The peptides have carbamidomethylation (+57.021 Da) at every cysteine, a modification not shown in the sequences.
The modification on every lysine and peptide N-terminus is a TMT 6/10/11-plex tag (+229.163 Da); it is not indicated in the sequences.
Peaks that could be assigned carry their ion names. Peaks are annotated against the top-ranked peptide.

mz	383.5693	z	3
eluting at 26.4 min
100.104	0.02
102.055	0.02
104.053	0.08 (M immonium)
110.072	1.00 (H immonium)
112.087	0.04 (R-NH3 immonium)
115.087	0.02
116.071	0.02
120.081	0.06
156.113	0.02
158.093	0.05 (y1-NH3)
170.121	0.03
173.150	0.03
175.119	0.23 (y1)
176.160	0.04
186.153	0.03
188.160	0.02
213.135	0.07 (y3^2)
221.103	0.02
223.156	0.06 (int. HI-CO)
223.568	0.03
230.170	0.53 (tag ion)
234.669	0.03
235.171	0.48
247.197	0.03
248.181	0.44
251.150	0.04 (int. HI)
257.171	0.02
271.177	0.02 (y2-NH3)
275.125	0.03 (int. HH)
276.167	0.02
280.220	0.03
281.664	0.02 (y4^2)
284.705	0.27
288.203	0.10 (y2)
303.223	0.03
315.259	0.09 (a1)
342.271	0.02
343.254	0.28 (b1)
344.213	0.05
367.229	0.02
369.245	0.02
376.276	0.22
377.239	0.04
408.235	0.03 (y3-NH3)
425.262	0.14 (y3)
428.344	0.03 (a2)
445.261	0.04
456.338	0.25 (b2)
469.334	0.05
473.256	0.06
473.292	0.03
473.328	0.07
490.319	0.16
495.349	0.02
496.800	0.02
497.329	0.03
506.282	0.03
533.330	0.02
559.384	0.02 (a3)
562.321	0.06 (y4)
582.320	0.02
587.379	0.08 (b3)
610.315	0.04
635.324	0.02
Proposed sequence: LLMHHIR [0.99]
PTMs: only the fixed ones | Molecular formula: C49[13C]4H90N15[15N]O10S | Calculated mass: 1147.6851 Da | Precursor mass error: +0.8 ppm | Protein: Dynamin-1-like protein (Dnm1l, Q8K1M6) | Protein positions: 292-298 | Taxon: Mus musculus | Observed mass: 1147.686 Da

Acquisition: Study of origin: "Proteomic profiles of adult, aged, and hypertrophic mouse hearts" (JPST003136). The sample was obtained from Mus musculus. The study examines how protein isoform usage in the mouse heart changes with age and with isoproterenol-induced pathological hypertrophy, compared with the fetal gene program. Adult and aged mice of both sexes received saline or isoproterenol by osmotic pump for 7 or 14 days. Left ventricle proteomes were multiplexed with TMT 10-plex. Digestion was done with trypsin. Fragmentation by HCD; spectra measured on Q Exactive.